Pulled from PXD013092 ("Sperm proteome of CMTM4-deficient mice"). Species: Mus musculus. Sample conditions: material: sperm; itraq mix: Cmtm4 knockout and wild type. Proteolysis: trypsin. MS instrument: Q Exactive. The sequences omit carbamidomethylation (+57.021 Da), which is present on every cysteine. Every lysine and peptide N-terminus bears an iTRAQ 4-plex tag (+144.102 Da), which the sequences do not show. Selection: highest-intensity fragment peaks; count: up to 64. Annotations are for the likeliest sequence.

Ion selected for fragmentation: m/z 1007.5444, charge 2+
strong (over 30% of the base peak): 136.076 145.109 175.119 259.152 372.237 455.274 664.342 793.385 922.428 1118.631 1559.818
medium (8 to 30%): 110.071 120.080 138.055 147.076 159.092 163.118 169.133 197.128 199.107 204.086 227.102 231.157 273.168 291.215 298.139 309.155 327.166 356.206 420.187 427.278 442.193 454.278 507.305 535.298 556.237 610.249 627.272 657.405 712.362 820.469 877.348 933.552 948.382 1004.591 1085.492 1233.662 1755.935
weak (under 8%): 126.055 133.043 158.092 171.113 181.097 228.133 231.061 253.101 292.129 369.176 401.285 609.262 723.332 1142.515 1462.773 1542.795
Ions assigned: 175.119 y_1 | 401.285 y_3 | 657.405 y_5 | 820.469 y_6 | 933.552 y_7 | 1004.591 y_8 | 1118.631 y_9 | 1233.662 y_10 | 1462.773 y_12 | 1559.818 y_13 | 1755.935 y_15 | 259.152 b_1 | 356.206 b_2 | 455.274 b_3 | 158.092 y_1-NH3 | 1542.795 y_13-NH3 | 535.298 b_4-NH3 | 231.157 a_1 | 427.278 a_3 | 169.133 PV-CO internal | 171.113 PT-CO internal | 181.097 PT-H2O internal | 197.128 PV internal | 199.107 PT internal | 292.129 YQ internal | 309.155 PTQ-H2O internal | 327.166 PTQ internal | 420.187 YQQ internal | 442.193 PTQD internal | 556.237 PTQDN internal | 627.272 PTQDNA internal | 136.076 imm(Y) | 145.109 tag ion
Possible identities:
  NPVPTQDNALYQQLLR (near certain)
Mass error: -1.1 ppm; Matched intensity: 61%; Cleavages seen: 12 of 15; Organism: Mus musculus; Observed mass: 2013.074 Da; Residues whose order the peaks leave open: T5-Q6